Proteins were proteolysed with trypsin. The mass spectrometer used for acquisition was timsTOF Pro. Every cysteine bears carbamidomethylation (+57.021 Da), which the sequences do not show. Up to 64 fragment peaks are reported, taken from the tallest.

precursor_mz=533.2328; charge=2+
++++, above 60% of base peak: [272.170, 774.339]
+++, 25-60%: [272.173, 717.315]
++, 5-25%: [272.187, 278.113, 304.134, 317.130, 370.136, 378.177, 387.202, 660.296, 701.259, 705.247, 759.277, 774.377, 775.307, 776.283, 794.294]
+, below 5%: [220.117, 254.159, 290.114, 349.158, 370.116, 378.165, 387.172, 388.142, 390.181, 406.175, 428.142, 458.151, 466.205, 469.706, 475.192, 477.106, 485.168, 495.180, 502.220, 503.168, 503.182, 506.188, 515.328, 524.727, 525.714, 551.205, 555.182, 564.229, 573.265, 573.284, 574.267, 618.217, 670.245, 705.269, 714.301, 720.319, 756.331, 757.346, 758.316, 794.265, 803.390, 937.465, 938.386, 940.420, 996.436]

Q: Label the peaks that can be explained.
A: 774.339 = y8, 717.315 = y7, 272.173 = y2, 660.296 = y6, 278.113 = internal GYG, 776.283 = b9-H2O, 378.177 = a5, 387.202 = y3, 794.294 = b9, 254.159 = y2-H2O, 573.265 = y5, 524.727 = precursor-NH3²⁺, 756.331 = y8-H2O, 502.220 = y4, 475.192 = b6-H2O, 406.175 = b5

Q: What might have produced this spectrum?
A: AGYGGSADDPR
Probability correct: 99%

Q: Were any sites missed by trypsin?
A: It has none.

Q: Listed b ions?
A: b5 and b9.

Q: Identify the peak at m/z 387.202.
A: m/z 387.202 is assigned as y3, that is, the last 3 residues (DPR), charge 1+.

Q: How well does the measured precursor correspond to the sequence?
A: Taking 533.2334 as the calculated m/z, the error equals -1.2 ppm.